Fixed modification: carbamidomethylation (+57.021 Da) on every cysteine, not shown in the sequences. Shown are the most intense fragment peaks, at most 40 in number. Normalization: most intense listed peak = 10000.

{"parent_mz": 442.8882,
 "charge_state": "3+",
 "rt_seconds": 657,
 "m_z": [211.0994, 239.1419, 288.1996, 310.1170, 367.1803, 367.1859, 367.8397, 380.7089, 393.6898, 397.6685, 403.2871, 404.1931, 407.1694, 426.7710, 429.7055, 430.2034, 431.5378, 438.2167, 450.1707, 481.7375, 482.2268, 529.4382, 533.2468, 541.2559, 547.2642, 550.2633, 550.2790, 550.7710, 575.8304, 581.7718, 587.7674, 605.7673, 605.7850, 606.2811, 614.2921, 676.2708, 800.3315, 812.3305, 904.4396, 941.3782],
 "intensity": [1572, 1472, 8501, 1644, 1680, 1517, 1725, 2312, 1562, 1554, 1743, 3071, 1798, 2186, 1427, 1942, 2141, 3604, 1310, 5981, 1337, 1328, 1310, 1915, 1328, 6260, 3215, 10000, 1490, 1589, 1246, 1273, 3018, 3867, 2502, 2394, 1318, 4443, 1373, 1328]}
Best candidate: VQHSN[Deamidated]SNRDLR, 0.60; alternatively VQHSNSN[Deamidated]RDLR, 0.40
The site of the modification is ambiguous.
Fragment matches, assuming the first: 288.1996 = y(2), 380.7089 = y(6)^2, 438.2167 = y(7)^2, 481.7375 = y(8)^2, 550.2633 = y(9)^2, 367.1803 = y(9)^3, 614.2921 = y(10)^2, 429.7055 = y(7)-17^2, 541.2559 = y(9)-18^2, 605.7850 = y(10)-17^2, 606.2811 = y(10)-17^2 isotope

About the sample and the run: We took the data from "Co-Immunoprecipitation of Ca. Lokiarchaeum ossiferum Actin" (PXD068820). Material from Candidatus Lokiarchaeum ossiferum was analysed. Recorded for this sample: material: formaldehyde-crosslinked cell lysate; treatment: anti-Lokiactin antibody pull-down; extract: immunoprecipitation, on-bead digest. Digestion: trypsin. The instrument used was timsTOF HT.